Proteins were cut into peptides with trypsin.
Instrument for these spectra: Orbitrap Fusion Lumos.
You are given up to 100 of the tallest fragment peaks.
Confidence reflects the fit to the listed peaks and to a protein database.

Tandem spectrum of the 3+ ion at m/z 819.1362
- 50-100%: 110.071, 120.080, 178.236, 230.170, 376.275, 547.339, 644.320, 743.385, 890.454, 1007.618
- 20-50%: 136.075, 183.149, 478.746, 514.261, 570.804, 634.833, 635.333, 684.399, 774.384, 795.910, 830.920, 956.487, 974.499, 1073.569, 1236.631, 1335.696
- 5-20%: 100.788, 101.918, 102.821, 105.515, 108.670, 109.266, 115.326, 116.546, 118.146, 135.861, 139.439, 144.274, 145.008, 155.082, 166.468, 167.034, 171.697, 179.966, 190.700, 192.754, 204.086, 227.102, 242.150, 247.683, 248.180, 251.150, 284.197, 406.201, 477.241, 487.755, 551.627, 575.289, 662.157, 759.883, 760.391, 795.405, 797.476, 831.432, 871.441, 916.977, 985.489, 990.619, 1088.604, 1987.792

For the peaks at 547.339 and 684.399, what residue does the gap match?
A gap of 137.060 fits histidine (H), residue mass 137.059.

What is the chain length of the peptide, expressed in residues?
19 residues.

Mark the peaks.
110.071  Imm-H
136.075  Imm-Y
230.170  whole tag
376.275  y_1
547.339  y_3
684.399  y_4
774.384  b_6
797.476  y_5
956.487  b_8-H2O
974.499  b_8
1007.618  y_7
1073.569  b_9
1236.631  b_10
1335.696  b_11

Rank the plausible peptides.
(+229.16)-LGSGDDISVYVIPLIHGNK(+229.16) [near certain, 99%]

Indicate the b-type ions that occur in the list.
b6, b8, b9, b10 and b11.

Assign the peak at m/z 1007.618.
What appears at m/z 1007.618 is y_7, namely the last 7 residues (PLIHGNK), charge 1+.

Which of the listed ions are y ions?
y1, y3, y4, y5 and y7.